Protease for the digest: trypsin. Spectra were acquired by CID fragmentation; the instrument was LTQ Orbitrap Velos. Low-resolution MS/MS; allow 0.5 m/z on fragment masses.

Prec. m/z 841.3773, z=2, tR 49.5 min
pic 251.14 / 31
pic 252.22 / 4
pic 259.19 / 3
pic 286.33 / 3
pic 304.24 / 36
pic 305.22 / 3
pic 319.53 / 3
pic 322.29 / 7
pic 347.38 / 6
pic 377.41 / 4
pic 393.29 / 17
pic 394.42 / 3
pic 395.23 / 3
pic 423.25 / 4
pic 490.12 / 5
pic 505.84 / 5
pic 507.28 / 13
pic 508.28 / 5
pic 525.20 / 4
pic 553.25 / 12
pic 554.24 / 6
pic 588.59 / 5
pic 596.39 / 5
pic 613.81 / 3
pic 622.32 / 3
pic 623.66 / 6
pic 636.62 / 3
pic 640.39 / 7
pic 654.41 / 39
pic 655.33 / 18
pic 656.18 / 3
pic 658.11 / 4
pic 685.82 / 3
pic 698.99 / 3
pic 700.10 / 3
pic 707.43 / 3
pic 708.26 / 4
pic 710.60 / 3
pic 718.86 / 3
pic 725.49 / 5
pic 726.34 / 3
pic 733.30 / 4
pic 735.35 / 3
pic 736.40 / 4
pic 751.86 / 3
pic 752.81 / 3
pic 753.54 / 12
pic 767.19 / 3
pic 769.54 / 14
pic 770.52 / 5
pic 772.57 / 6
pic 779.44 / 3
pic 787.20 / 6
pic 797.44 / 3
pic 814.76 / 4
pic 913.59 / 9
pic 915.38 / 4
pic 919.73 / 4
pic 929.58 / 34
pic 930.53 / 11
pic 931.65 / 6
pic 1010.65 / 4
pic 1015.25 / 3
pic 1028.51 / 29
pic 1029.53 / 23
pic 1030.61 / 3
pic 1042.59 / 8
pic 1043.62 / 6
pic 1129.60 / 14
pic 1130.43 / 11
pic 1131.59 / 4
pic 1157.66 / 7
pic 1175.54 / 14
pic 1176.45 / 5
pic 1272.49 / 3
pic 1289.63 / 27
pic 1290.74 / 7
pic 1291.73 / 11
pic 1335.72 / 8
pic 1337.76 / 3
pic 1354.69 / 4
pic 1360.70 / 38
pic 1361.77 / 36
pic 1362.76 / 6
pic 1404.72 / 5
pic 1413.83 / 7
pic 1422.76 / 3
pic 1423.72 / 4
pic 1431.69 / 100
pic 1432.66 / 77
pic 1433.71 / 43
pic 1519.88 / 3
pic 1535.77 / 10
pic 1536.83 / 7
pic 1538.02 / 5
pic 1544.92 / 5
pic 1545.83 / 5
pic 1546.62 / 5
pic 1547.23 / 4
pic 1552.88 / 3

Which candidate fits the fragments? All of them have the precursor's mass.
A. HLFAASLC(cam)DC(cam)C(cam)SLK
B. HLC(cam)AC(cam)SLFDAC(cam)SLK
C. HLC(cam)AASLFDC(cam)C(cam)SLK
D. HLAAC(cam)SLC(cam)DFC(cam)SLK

D
For the b and y ions, the match counts are 13 for A, 12 for B, 21 for C and 26 for D.

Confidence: secure
Assigned peaks:
- 251.14: b2
- 304.24: b3-H2O
- 322.29: b3
- 347.38: y3
- 393.29: b4
- 394.42: b4 iso1
- 507.28: y4
- 508.28: y4 iso1
- 553.25: b5
- 622.32: b6-H2O
- 640.39: b6
- 654.41: y5
- 655.33: y5 iso1
- 725.49: a7
- 735.35: b7-H2O
- 753.54: b7
- 769.54: y6
- 770.52: y6 iso1
- 913.59: b8
- 929.58: y7
- 930.53: y7 iso1
- 1028.51: b9
- 1029.53: b9 iso1
- 1042.59: y8
- 1043.62: y8 iso1
- 1129.60: y9
- 1130.43: y9 iso1
- 1157.66: b10-H2O
- 1175.54: b10
- 1176.45: b10 iso1
- 1289.63: y10
- 1290.74: y10 iso1
- 1335.72: b11
- 1360.70: y11
- 1361.77: y11 iso1
- 1404.72: b12-H2O
- 1422.76: b12
- 1431.69: y12
- 1432.66: y12 iso1
- 1535.77: b13
- 1536.83: b13 iso1